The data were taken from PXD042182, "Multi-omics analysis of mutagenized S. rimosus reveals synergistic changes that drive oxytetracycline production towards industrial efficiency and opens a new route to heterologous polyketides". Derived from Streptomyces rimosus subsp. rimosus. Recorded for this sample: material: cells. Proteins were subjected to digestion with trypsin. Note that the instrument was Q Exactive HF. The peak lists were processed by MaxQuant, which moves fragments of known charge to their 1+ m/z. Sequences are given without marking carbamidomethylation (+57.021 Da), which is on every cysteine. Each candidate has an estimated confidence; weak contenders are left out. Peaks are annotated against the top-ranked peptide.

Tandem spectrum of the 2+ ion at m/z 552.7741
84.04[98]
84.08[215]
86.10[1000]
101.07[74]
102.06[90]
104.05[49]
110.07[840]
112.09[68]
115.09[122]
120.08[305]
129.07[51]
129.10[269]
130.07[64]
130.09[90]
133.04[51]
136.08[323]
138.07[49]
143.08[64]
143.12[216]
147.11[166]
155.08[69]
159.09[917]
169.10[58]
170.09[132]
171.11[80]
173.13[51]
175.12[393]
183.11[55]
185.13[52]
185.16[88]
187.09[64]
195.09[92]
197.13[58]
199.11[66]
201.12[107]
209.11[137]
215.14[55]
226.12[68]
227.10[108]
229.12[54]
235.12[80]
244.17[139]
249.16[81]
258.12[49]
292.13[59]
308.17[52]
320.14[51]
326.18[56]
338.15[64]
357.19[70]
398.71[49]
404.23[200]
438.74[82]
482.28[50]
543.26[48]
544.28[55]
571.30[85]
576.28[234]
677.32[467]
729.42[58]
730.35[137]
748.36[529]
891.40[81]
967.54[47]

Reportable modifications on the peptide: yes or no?
No, there is none to report.

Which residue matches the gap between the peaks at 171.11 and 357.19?
With a residue mass of 186.08, tryptophan (W) matches the gap of 186.08.

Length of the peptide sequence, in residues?
It contains 11 residues.

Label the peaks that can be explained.
175.12 -> y1 | 404.23 -> y4 | 576.28 -> y6 | 677.32 -> y7 | 748.36 -> y8 | 171.11 -> b2 | 357.19 -> b3 | 730.35 -> y8-H2O | 143.12 -> a2 | 115.09 -> internal-AA-CO | 143.08 -> internal-AA | 258.12 -> internal-WA | 86.10 -> Imm-L/I | 112.09 -> Imm-R-NH3 | 159.09 -> Imm-W

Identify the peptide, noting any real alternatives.
GLWATGDSAAR [0.99]

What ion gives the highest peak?
m/z: 86.10 | Ion: Imm-L/I | Description: the immonium ion of leucine or isoleucine

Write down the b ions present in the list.
b2 and b3.

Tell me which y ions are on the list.
y1, y4, y6, y7 and y8.